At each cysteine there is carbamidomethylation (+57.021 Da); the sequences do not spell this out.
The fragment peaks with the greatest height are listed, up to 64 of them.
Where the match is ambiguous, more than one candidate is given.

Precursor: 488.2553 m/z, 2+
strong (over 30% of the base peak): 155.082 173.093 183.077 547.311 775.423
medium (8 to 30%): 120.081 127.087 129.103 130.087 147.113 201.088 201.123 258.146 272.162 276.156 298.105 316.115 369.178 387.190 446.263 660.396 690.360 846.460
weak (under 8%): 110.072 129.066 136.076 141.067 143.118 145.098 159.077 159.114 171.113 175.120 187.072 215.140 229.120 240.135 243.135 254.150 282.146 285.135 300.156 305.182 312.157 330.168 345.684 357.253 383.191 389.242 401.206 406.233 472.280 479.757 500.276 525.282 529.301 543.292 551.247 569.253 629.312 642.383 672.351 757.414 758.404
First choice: [Acetyl]-SADLTGLEK 0.80
Precursor neutral mass: 974.496 Da
Identified fragments: {"y1": 147.11, "y2": 276.16, "y3": 389.24, "y4": 446.26, "y5": 547.31, "y6": 660.40, "y7": 775.42, "y8": 846.46, "b2": 201.09, "b3": 316.12, "y1-H2O": 129.10, "y1-NH3": 130.09, "y2-H2O": 258.15, "y5-H2O": 529.30, "y6-H2O": 642.38, "y7-H2O": 757.41, "b2-H2O": 183.08, "b3-H2O": 298.11, "b6-H2O": 569.25, "a2": 173.09, "int TG-H2O": 141.07, "int GL-CO": 143.12, "int TG": 159.08, "int GL": 171.11, "int AD": 187.07, "int DL-CO": 201.12, "int LT": 215.14, "int DL": 229.12, "int LE": 243.14, "int LTG-H2O": 254.15, "int LTG": 272.16, "int ADL": 300.16, "int DLT-H2O": 312.16, "int DLT": 330.17, "int DLTG": 387.19, "int ADLT": 401.21}

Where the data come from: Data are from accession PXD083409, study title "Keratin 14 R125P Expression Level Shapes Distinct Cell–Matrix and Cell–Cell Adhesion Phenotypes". Sample species: Homo sapiens. Proteolysis was carried out with trypsin. The mass spectrometer used for acquisition was Q Exactive HF.